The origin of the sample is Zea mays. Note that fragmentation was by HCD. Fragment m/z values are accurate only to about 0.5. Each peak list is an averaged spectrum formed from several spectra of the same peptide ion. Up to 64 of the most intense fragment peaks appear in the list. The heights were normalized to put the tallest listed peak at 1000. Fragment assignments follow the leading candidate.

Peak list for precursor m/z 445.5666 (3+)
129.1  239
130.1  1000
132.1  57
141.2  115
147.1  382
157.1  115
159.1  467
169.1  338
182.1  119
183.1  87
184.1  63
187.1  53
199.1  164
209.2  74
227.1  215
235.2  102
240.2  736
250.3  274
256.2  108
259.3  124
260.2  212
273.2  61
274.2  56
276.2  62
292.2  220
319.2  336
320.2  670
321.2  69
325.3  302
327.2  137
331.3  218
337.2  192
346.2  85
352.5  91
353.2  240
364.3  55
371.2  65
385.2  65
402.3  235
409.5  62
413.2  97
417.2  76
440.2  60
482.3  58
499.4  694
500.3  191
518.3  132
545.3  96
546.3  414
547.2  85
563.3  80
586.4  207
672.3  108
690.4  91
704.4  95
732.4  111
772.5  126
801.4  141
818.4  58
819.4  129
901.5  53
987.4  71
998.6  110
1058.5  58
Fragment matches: y1 +K 147.1; y2 +I 260.2; y3 +A 331.3; y4 +A 402.3; y5 +P 499.4; y5++ 250.3; y6 +S 586.4; y7 +W 772.5; y8 +E 901.5; y9 +P 998.6; b3 +QAH 337.2; b3++ 169.1; b5 +PE 563.3; y1-H2O 129.1; y1-NH3 130.1; y4-NH3 385.2; y5-NH3 482.3; b2-H2O 182.1; b3-H2O 319.2; b3-NH3 320.2; b4-NH3 417.2; b5-H2O 545.3; b5-NH3 546.3; b6-NH3 732.4; b7-H2O 818.4; b7-NH3 819.4; b9-NH3 987.4; b10-NH3 1058.5; immonium W 159.1; y5 13C 500.3; b5-NH3 13C 547.2
Possible sequences:
1) QAHPEWSPAAIK: near certain
Mods: none
Formula: C61H91N17O17
Matched intensity: 63%
Bonds covered: 9 of 11
Order not shown by the fragments: Q1-H3